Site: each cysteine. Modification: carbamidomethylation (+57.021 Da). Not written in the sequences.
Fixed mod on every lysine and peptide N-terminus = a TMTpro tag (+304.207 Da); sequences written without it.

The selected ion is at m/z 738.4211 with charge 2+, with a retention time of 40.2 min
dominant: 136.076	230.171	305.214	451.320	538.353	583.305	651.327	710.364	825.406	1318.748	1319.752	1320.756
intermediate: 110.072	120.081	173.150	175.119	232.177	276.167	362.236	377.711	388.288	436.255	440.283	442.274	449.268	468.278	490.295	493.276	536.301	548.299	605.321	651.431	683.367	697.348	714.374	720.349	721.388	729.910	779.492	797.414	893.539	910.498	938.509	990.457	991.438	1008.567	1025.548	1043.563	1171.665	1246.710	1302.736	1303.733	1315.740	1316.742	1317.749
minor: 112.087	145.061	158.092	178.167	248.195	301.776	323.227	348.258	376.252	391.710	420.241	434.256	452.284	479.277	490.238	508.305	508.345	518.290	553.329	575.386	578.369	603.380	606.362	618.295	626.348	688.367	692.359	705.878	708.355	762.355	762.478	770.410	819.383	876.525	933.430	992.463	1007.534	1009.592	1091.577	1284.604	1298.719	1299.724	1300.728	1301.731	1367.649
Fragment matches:
Imm-Y	136.076
cleaved tag	305.214
a1	440.283
y1	451.320
b1	468.278
y2	538.353
b2	583.305
y3	651.431
b3	697.348
p-NH3 2+	729.910
y4	779.492
a4	797.414
b4	825.406
y5	893.539
y6	1008.567
Sequences that fit:
1) YDNQLSK (confident)
Elemental formula: C53[13C]14H108N12[15N]4O20; Monoisotopic mass: 1474.8277 Da; Precursor mass error: -0.0 ppm; Bond coverage: 6 of 6; Precursor neutral mass: 1474.828 Da; Stretches of unproven order: none

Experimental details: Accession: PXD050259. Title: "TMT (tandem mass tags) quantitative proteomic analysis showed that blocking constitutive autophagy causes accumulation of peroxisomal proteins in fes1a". organism=Arabidopsis thaliana. enzyme=trypsin. MS instrument: Q Exactive HF | fragmentation: HCD.